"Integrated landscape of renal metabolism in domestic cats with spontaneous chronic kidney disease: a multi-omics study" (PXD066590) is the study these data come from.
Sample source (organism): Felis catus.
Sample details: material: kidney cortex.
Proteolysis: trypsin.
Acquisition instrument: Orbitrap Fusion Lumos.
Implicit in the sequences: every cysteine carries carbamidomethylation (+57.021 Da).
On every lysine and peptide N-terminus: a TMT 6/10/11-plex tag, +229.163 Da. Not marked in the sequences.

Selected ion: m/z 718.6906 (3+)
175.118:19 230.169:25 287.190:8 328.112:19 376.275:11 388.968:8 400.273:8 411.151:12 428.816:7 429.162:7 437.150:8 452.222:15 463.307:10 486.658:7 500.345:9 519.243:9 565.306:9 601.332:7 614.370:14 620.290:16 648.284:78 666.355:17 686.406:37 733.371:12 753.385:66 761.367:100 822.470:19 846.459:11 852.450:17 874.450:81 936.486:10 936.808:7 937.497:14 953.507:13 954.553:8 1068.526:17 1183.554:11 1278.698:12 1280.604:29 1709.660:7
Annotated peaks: 175.12 -> y1+, 452.22 -> y3+, 565.31 -> y4+, 666.36 -> y5+, 753.39 -> y6+, 852.45 -> y7+, 953.51 -> y8+, 1068.53 -> y9+, 1183.55 -> y10+, 1280.60 -> y11+, 519.24 -> b2+, 648.28 -> b3+, 761.37 -> b4+, 874.45 -> b5+, 620.29 -> a3+, 733.37 -> a4+, 846.46 -> a5+, 328.11 -> int(PDD), 429.16 -> int(PDDT), 230.17 -> whole tag
Proposed sequence: ECEILPDDTVSTLYNR (99%)
Chemical formula: C89[13C]4H149N22[15N]O33S
Calculated monoisotopic mass: 2153.0513 Da
Error: -0.6 ppm
Bond coverage: 13 of 15
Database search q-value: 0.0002
Source protein: 10-formyltetrahydrofolate dehydrogenase (ALDH1L1, A0ABI7XFW3)
Organism: Felis catus
Measured neutral mass: 2153.050 Da
Residues the ladder does not order: E1-C2, Y14-N15